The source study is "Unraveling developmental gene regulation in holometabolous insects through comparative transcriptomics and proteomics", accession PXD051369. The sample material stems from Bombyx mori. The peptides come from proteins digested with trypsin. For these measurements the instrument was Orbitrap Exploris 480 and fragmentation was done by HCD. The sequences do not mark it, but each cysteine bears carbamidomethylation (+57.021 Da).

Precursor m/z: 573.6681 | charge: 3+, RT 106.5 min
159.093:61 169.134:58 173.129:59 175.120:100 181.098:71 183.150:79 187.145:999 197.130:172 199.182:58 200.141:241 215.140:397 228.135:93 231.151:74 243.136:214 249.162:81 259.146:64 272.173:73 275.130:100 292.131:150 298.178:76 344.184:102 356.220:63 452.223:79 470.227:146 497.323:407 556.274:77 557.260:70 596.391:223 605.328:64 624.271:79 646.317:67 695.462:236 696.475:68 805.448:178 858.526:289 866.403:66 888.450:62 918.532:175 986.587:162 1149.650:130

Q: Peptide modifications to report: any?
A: No modifications to list.

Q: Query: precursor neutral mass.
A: 1717.982 Da = 3 × (m/z − 1.00728).

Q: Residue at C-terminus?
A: That is arginine (R).

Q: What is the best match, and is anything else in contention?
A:
#1 TLELLYQYVVPKPR: secure, 99%

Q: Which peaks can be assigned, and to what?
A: y1 = 175.120 | y2 = 272.173 | y4 = 497.323 | y4++ = 249.162 | y5 = 596.391 | y6 = 695.462 | y7 = 858.526 | y8 = 986.587 | y9 = 1149.650 | b2 = 215.140 | b3 = 344.184 | b2-H2O = 197.130 | a2 = 187.145 | int(LE) = 243.136 | int(YQ) = 292.131 | int(LEL) = 356.220

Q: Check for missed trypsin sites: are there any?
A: Zero.

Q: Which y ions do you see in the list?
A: y1, y2, y4, y5, y6, y7, y8 and y9.